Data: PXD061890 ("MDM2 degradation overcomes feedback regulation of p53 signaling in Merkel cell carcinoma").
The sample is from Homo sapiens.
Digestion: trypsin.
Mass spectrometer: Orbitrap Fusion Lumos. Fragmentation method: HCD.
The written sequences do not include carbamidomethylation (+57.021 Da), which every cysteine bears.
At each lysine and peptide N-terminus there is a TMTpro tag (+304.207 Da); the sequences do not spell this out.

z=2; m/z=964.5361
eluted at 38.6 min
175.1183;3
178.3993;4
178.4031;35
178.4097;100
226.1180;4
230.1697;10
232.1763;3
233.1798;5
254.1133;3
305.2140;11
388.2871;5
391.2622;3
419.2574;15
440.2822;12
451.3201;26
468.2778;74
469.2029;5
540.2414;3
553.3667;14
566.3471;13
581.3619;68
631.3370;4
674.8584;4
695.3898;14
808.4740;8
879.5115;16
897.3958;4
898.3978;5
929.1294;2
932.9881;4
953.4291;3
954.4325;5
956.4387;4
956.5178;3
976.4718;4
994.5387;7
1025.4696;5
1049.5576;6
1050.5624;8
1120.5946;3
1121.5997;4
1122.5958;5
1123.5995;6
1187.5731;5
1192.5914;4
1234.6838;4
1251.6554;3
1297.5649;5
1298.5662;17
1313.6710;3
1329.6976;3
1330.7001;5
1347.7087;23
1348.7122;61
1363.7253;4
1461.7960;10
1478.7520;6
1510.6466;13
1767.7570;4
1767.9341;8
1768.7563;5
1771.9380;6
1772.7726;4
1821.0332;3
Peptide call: YIPQQDALEDK [high, 99%]
Modified residues: only the fixed ones; Error: +1.5 ppm; Explained intensity: 45%; Bond coverage: 9 of 10; Source protein: FERM, ARHGEF and pleckstrin domain-containing protein 1 (FARP1, Q9Y4F1); Precursor neutral mass: 1927.058 Da
Labelled peaks: {"PQ internal": 226.1180, "cleaved tag": 305.2140, "a1": 440.2822, "y1": 451.3201, "b1": 468.2778, "PQQD internal": 469.2029, "PQQDA internal": 540.2414, "a2": 553.3667, "y2": 566.3471, "b2": 581.3619, "y3": 695.3898, "y4": 808.4740, "y5": 879.5115, "y6": 994.5387, "b6": 1049.5576, "b6 isotope": 1050.5624, "b7": 1120.5946, "y7": 1122.5958, "y7 isotope": 1123.5995, "y9-H2O": 1329.6976, "y9": 1347.7087}